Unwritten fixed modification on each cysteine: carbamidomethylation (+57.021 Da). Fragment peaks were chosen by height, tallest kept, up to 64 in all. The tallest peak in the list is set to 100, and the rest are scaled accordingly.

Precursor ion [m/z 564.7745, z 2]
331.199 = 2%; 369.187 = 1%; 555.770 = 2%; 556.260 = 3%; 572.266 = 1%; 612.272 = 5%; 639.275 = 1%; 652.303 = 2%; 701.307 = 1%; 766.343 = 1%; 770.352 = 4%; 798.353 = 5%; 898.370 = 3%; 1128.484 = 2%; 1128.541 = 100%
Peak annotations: y3 at 331.199; b3 at 369.187; parent-H2O++ at 555.770; parent-NH3++ at 556.260; b5 at 612.272; b6 at 798.353; parent at 1128.541
Sequence: RPDENWPSK, probability 90%
Monoisotopic mass: 1127.5360 Da
Bond coverage: 3 of 8
From protein: Bile pigment transporter 1 (BPT1, P14772)

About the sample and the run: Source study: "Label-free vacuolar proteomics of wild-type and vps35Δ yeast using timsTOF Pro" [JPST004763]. Source organism: Saccharomyces cerevisiae. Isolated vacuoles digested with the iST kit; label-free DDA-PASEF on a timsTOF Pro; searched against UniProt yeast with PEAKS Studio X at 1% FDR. Conditions of this sample: strain: BY4741; material: isolated vacuoles; genotype: vps35 deletion; time: stationary phase. Peptides were generated by digestion with trypsin. The data come from timsTOF Pro.